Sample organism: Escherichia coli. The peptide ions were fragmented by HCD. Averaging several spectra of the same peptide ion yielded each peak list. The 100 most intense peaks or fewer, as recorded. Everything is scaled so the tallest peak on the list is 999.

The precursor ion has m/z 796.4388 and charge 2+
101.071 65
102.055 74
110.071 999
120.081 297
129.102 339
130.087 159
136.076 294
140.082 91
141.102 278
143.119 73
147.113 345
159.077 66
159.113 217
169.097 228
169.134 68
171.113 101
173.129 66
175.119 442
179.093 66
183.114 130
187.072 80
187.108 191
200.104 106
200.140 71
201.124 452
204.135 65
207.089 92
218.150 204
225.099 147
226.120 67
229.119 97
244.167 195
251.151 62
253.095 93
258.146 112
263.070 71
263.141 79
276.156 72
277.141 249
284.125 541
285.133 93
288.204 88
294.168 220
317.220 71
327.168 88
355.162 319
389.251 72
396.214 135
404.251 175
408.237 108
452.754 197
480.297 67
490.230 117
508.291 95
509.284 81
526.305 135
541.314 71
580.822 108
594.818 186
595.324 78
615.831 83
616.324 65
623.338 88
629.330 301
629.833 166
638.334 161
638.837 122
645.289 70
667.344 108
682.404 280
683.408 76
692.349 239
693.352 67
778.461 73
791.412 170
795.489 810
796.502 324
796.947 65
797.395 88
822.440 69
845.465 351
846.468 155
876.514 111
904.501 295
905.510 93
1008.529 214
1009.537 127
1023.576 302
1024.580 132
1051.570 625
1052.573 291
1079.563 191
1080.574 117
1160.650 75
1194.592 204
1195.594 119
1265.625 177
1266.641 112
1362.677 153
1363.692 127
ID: HRPSVDVLFHSVAK
Match probability: 0.99
Other possibilities: none
PTMs: none
Explained intensity: 43%
Order not shown by the fragments: H1-R2, P3-D6
Fragment annotation: [(110.071, "Imm-H"), (120.081, "Imm-F"), (129.102, "y1-H2O"), (130.087, "y1-NH3"), (147.113, "y1"), (200.140, "y2-H2O"), (201.124, "y2-NH3"), (218.150, "y2"), (258.146, "int(SVA)"), (276.156, "b2-H2O"), (277.141, "b2-NH3"), (294.168, "b2"), (317.220, "y3"), (396.214, "b7++"), (404.251, "y4"), (452.754, "b8++"), (541.314, "y5"), (594.818, "b10++"), (595.324, "b10++ isotope"), (629.330, "b11-H2O++"), (629.833, "b11-H2O++ isotope"), (638.334, "b11++"), (638.837, "b11++ isotope"), (692.349, "b6"), (693.352, "b6 isotope"), (791.412, "b7"), (876.514, "a8"), (904.501, "b8"), (905.510, "b8 isotope"), (1023.576, "a9"), (1024.580, "a9 isotope"), (1051.570, "b9"), (1052.573, "b9 isotope")]